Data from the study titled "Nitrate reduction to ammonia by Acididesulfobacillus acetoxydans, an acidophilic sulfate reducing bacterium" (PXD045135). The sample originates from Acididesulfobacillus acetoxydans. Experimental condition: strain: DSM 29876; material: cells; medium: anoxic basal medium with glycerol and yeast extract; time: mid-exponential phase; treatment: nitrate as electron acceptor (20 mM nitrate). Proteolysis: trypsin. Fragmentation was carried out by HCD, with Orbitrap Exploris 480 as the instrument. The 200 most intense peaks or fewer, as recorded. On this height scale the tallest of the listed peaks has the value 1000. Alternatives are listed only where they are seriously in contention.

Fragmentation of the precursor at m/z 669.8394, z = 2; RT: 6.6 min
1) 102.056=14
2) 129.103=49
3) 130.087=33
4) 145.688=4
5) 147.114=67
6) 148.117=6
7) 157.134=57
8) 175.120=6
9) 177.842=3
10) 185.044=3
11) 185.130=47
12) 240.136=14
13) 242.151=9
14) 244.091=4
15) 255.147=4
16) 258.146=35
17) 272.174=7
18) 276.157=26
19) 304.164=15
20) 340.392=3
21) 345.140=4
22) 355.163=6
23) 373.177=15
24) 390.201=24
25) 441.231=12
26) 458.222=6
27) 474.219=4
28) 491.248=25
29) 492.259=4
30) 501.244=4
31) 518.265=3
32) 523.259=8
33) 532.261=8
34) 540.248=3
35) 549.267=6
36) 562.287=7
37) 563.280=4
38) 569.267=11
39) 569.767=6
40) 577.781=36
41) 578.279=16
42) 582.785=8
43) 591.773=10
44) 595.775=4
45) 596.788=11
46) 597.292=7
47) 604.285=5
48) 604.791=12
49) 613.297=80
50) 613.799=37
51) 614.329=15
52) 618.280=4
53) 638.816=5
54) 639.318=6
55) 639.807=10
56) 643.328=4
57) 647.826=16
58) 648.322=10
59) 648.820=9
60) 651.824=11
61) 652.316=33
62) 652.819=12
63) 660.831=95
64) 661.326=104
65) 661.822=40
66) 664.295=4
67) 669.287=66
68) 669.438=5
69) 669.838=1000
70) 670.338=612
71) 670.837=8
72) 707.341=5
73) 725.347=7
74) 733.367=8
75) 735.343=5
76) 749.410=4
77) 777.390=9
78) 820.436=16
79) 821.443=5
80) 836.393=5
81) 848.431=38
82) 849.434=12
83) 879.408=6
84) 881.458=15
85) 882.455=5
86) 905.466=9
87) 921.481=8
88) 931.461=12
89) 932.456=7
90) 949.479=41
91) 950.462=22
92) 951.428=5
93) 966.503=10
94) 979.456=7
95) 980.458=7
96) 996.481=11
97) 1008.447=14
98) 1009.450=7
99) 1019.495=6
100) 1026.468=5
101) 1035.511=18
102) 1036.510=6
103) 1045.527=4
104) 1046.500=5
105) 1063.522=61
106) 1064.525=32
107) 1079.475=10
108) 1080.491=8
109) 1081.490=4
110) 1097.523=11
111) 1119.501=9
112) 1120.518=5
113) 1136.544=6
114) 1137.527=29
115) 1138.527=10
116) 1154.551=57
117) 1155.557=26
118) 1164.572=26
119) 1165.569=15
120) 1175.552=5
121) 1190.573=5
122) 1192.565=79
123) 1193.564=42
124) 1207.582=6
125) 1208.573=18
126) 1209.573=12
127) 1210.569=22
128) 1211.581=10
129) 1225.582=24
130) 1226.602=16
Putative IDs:
- LAGTDRYATNEK, very high, 99%
Chemical formula: C56H91N17O21
Precursor error: +5.0 ppm
Share of listed intensity explained: 86%
Bonds covered: 11 of 11
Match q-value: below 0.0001
Organism: Acididesulfobacillus acetoxydans
Stretches of unproven order: none
Ion assignments: y1 +K = 147.114, y2 +E = 276.157, y3 +N = 390.201, y4 +T = 491.248, y5 +A = 562.287, y6 +Y = 725.347, y7 +R = 881.458, y7 2+ = 441.231, y8 +D = 996.481, y9 +T = 1097.523, y9 2+ = 549.267, y10 +G = 1154.551, y10 2+ = 577.781, y11 +A = 1225.582, y11 2+ = 613.297, b2 +LA = 185.130, b3 +G = 242.151, b5 +TD = 458.222, b6 +R = 614.329, b7 +Y = 777.390, b8 +A = 848.431, b9 +T = 949.479, b10 +N = 1063.522, b10 2+ = 532.261, b11 +E = 1192.565, b11 2+ = 596.788, y1-H2O = 129.103, y1-NH3 = 130.087, y2-H2O = 258.146, y3-NH3 = 373.177, y4-NH3 = 474.219, y6-H2O = 707.341, y8-NH3 = 979.456, y10-H2O = 1136.544, y10-NH3 = 1137.527, y10-NH3 2+ = 569.267, y11-H2O = 1207.582, y11-NH3 = 1208.573, y11-H2O 2+ = 604.285, b9-H2O = 931.461, b10-NH3 = 1046.500, b10-H2O 2+ = 523.259, a2 = 157.134, a8 = 820.436, a9 = 921.481, a11 = 1164.572, precursor-H2O 2+ = 660.831, precursor-NH3 2+ = 661.326, precursor 2+ = 669.838, internal TNE = 345.140, internal RYAT = 492.259, immonium E = 102.056, y1 M+1 = 148.117, y10-NH3 2+ M+1 = 569.767, y10 2+ M+1 = 578.279, b11 2+ M+1 = 597.292, y11 2+ M+1 = 613.799, precursor-NH3 2+ M+1 = 661.822, precursor 2+ M+1 = 670.338, precursor 2+ M+2 = 670.837, a8 M+1 = 821.443, b8 M+1 = 849.434, y7 M+1 = 882.455, b9-H2O M+1 = 932.456, y8-NH3 M+1 = 980.458, b10 M+1 = 1064.525, y10-NH3 M+1 = 1138.527, y10 M+1 = 1155.557, a11 M+1 = 1165.569, b11 M+1 = 1193.564, y11-NH3 M+1 = 1209.573